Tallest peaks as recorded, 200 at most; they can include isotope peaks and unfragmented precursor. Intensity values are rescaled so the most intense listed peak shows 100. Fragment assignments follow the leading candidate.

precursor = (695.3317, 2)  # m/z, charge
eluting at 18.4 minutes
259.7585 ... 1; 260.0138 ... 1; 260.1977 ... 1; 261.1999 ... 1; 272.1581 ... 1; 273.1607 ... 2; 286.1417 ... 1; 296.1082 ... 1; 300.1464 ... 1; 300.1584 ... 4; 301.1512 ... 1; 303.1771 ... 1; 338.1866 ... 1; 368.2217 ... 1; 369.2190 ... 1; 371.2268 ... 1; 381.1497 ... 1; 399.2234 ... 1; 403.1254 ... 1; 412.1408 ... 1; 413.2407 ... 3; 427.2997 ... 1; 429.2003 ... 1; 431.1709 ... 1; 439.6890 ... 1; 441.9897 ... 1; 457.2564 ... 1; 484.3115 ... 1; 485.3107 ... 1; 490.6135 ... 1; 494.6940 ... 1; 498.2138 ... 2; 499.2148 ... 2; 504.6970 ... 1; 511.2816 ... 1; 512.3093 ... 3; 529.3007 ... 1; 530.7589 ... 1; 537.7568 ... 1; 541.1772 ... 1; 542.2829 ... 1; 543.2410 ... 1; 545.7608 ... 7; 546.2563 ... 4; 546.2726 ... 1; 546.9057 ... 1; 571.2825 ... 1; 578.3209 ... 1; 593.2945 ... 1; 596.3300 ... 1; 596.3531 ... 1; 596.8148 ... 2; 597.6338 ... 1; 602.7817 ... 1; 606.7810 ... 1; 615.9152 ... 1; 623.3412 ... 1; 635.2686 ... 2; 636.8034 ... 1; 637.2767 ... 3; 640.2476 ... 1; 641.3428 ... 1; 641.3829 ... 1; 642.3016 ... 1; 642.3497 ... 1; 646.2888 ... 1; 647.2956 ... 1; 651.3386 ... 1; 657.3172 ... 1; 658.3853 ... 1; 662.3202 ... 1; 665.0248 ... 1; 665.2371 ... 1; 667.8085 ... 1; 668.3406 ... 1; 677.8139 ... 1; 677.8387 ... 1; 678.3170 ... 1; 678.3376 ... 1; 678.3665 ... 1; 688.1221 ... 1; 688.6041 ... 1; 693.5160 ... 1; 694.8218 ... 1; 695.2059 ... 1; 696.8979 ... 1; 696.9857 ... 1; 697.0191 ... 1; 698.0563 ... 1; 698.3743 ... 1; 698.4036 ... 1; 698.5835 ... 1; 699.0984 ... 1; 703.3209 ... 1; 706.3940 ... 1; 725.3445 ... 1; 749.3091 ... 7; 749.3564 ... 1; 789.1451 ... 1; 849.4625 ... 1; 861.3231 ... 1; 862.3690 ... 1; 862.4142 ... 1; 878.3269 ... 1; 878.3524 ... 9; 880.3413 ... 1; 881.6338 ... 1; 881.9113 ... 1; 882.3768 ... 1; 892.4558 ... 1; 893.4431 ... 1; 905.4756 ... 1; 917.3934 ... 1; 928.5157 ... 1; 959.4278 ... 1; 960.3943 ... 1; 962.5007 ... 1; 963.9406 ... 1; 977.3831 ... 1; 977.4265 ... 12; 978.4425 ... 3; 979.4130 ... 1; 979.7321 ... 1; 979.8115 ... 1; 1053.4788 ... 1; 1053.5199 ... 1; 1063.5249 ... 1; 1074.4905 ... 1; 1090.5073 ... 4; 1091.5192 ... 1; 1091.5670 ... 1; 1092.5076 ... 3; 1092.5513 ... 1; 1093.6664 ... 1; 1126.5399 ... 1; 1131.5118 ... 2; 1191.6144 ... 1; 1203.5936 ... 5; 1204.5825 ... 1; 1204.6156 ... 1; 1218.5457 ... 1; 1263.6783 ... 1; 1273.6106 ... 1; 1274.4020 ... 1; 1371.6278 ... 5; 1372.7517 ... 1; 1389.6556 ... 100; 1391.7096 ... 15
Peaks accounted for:
1389.6556: precursor
977.4265: y7
878.3524: y6
545.7608: y8²⁺
749.3091: y5
1203.5936: y9
300.1584: b3
1090.5073: y8
413.2407: b4
512.3093: b5
635.2686: y4
498.2138: y3
1091.5192: y8 iso1
439.6890: y6²⁺
892.4558: b8
484.3115: a5
960.3943: y7-NH3
381.1497: int Q(deam)NH
412.1408: int NHC(cam)
431.1709: y6-NH3²⁺
641.3428: b6
861.3231: y6-NH3
623.3412: b6-H2O
338.1866: y2
272.1581: a3
Best match: GEILVQ(deam)NHC(cam)YR, 98%
Mods: deamidation on Q6 and carbamidomethylation on C9 | Calculated monoisotopic mass: 1388.6507 Da | Precursor mass error: -1.3 ppm | Matched intensity: 63% | Bonds covered: 8 of 10 | Source protein: Imidazolonepropionase related amidohydrolase (CCNA_02050, A0A0H3C824) | Position in protein: 293-303

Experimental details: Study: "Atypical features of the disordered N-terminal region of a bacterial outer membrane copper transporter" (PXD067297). Species of origin: Caulobacter vibrioides NA1000. Sample conditions: strain: NA1000; medium: PYE. Proteolysis was carried out with trypsin. Data acquired on timsTOF Pro.